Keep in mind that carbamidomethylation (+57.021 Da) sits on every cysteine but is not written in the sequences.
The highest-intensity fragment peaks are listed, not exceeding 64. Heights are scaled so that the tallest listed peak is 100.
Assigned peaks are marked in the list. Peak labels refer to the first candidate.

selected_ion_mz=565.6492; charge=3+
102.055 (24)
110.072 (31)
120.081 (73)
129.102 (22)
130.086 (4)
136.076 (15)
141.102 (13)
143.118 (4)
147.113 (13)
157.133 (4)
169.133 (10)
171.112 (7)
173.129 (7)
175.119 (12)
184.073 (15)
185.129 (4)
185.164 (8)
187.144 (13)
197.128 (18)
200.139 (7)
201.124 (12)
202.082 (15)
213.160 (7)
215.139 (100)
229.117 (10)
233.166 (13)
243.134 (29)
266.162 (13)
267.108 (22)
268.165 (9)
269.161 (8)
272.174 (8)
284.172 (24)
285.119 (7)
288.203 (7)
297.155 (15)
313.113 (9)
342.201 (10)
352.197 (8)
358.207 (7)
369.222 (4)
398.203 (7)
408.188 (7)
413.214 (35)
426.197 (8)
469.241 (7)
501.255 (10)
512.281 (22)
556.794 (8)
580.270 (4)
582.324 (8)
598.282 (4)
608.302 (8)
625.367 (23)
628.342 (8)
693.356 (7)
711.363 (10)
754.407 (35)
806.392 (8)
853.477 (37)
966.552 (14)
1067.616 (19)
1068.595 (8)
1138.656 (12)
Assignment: no confident match
Neutral mass: 1693.926 Da

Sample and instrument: Sample organism: Neurospora crassa. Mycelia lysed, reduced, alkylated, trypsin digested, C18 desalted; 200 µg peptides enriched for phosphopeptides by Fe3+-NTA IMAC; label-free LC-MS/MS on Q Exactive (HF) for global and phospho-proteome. Sample details: strain: FGSC 2489; genotype: wild type; medium: Vogel's salts, pre-grown on 2% sucrose; treatment: glucomannodextrins; dose: 2 mM; time: 2 minute. The proteins had been digested by trypsin.